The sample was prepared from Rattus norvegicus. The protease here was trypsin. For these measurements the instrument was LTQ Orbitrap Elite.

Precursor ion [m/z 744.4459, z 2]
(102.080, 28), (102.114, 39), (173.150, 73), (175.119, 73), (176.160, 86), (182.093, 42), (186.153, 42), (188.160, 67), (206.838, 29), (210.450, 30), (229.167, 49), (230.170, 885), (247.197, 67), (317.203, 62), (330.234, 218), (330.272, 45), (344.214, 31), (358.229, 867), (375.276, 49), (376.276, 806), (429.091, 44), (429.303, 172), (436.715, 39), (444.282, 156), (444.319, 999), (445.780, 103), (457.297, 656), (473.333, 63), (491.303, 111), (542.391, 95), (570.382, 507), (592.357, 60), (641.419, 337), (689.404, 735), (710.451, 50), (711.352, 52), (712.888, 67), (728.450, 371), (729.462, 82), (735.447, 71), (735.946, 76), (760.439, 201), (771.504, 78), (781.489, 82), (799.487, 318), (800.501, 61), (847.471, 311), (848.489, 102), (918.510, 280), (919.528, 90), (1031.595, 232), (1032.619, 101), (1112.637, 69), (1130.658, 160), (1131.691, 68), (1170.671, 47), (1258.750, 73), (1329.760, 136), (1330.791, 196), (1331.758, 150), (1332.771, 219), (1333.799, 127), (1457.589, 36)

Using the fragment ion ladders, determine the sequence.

Converting the precursor at m/z 744.4459 (2+) to neutral mass gives 1486.877 Da.

y ladder, starting at 19.018 for water plus a proton, read from the C-terminus:
y1 376.276: +357.258 = K(+229.16)
y2 491.303: +115.027 = D
y4 689.404: +198.101 = a gap that may be P + T (this step gives no order)
y5 760.439: +71.035 = A
y6 847.471: +87.032 = S
y7 918.510: +71.039 = A
y8 1031.595: +113.085 = L/I
y9 1130.658: +99.063 = V
Mass difference, last y ion to MH+: 357.23 = Q with the terminal +229.16

b ladder, read from the N-terminal end, beginning with a proton (1.007):
b1 358.229: +357.222 = Q with the terminal +229.16
b2 457.297: +99.068 = V
b3 570.382: +113.085 = L/I
b4 641.419: +71.037 = A
b5 728.450: +87.031 = S
b6 799.487: +71.037 = A

Reading, N- to C-terminus: [TMT6plex]-QVLASA<gap 198.101>DK[TMT6plex] (unresolved stretches are given as masses). Each L may be isoleucine.

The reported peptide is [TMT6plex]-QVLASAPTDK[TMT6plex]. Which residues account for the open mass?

PT weighs 198.100, for the gap of 198.101.
The whole peptide comes to 1486.876 Da, against 1486.877 measured.

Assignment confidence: confident
Marked peaks:
  230.17 intact tag
  330.23 a1
  358.23 b1
  376.28 y1
  429.30 a2
  457.30 b2
  491.30 y2
  542.39 a3
  570.38 b3
  641.42 b4
  689.40 y4
  728.45 b5
  735.45 parent-H2O²⁺
  735.95 parent-H2O²⁺ iso1
  760.44 y5
  799.49 b6
  847.47 y6
  918.51 y7
  1031.60 y8
  1130.66 y9